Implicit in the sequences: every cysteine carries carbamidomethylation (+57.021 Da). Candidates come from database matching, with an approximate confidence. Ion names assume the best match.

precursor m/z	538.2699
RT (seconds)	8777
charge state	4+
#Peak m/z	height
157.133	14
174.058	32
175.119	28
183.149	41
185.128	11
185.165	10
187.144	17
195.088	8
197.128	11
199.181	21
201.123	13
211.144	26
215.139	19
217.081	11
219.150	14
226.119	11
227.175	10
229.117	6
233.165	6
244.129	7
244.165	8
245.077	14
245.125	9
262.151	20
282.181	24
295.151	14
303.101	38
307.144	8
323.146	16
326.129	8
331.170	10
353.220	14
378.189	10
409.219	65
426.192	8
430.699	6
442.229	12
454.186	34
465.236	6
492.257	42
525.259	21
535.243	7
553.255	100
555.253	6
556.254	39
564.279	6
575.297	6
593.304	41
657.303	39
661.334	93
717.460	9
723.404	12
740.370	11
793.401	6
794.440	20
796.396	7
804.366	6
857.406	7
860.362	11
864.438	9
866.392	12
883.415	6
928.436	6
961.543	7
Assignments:
175.12	y1
245.13	y2-NH3
262.15	y2
282.18	int PLA
295.15	a4
323.15	b4
326.13	int GHM
353.22	int PLAA
409.22	y3
426.19	a5
442.23	int PTDK
454.19	b5
492.26	y4-CH4SO
525.26	a6
535.24	b6-H2O
553.26	b6
556.25	y4
593.30	y5-CH4SO
657.30	y5
740.37	y6-CH4SO
804.37	y6
857.41	y7-H2O
928.44	y8-H2O
Shortlist: {"GAGHMVPTDKPLAAFTM[+15.9949]FSR": "confident"}
PTMs: oxidation on M17; Formula: C95H148N26O27S2; Monoisotopic mass: 2149.0449 Da; Precursor error: +2.6 ppm; Protein match: Lysosomal protective protein (CTSA, P10619)

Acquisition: Sample: Homo sapiens. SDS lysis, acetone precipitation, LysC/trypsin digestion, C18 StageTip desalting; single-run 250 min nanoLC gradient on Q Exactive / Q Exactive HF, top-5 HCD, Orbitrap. Conditions of this sample: material: cell line; strain: OVSAHO. Protein digestion was performed with trypsin. These are HCD spectra.